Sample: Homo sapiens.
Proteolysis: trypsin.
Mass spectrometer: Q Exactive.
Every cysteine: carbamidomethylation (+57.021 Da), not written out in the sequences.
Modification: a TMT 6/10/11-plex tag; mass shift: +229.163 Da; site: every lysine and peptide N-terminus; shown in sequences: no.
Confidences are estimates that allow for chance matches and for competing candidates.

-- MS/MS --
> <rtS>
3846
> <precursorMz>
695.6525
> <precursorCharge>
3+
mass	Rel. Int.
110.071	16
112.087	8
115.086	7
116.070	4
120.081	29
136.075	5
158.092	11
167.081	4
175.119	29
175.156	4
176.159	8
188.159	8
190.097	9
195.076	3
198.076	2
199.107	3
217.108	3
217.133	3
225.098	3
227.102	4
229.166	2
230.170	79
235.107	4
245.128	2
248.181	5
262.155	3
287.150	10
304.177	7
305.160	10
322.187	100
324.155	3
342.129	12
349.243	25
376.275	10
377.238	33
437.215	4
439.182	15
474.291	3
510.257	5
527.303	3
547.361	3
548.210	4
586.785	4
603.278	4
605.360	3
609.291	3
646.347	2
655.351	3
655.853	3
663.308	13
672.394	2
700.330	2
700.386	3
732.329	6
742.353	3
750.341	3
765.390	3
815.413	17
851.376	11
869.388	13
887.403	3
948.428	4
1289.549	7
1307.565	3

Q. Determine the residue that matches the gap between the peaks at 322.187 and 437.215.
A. Gap: 115.028 | Match: aspartate (D) | Residue mass: 115.027

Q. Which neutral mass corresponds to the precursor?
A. By the relation M = (m/z − 1.00728) × 3, M is 2083.936 Da.

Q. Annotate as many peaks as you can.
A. 175.119: y1; 322.187: y2; 437.215: y3; 663.308: y5; 377.238: b1; 474.291: b2; 700.386: b4; 815.413: b5; 158.092: y1-NH3; 304.177: y2-H2O; 305.160: y2-NH3; 732.329: y6-H3PO4; 869.388: y7-H3PO4; 586.785: y9-H3PO4^2; 349.243: a1; 672.394: a4; 199.107: internal PE-CO; 227.102: internal PE; 324.155: internal PPE; 342.129: internal PED; 439.182: internal PPED; 742.353: internal PPEDFR; 110.071: imm H; 112.087: imm R-NH3; 120.081: imm F; 230.170: intact tag

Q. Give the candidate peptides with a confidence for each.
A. FPPEDFRHS[+79.9663]PEDFR
Reliability: confident